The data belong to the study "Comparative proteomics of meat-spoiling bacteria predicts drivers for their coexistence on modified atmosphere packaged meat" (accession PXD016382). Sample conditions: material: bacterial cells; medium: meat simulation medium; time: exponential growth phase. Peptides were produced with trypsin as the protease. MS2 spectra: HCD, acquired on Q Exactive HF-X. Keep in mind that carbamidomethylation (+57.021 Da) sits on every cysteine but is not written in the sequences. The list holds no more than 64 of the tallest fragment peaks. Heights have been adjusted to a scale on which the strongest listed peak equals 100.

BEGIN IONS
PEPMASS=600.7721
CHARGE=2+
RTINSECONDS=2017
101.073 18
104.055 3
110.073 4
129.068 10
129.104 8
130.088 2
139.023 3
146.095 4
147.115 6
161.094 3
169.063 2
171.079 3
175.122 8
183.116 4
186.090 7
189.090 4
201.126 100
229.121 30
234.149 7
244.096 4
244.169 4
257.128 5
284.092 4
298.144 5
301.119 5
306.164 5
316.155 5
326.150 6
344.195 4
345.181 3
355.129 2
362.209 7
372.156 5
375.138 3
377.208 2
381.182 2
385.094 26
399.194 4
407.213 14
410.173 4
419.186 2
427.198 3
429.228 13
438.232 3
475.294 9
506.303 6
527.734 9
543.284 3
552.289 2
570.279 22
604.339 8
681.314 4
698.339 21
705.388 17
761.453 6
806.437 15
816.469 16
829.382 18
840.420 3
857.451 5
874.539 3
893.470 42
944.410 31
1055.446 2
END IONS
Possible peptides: {"AGQDMQYTMR": "99%"}
Mods: none; Elemental formula: C48H77N15O17S2; Theoretical neutral mass: 1199.5063 Da; Precursor error: +19.4 ppm; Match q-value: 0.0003; Protein's organism: Brochothrix thermosphacta; Order taken from the database: A1-G2
Interpreted peaks: 944.41 y7, 570.28 y4, 698.34 y5, 101.07 a2, 829.38 y6, 407.21 y3, 129.07 b2, 527.73 y8-H2O^2, 175.12 y1, 306.16 y2, 257.13 b3, 372.16 b4, 301.12 internal-GQD, 681.31 y5-NH3, 375.14 internal-QDM, 104.06 immonium M, 1055.45 y8-NH3, 355.13 b4-NH3
Probable second peptide in the scan: TSHISVVVTEK [z=2] - 147.12 y1, 189.09 b2, 326.15 b3, 377.21 y3, 761.45 y7, 874.54 y8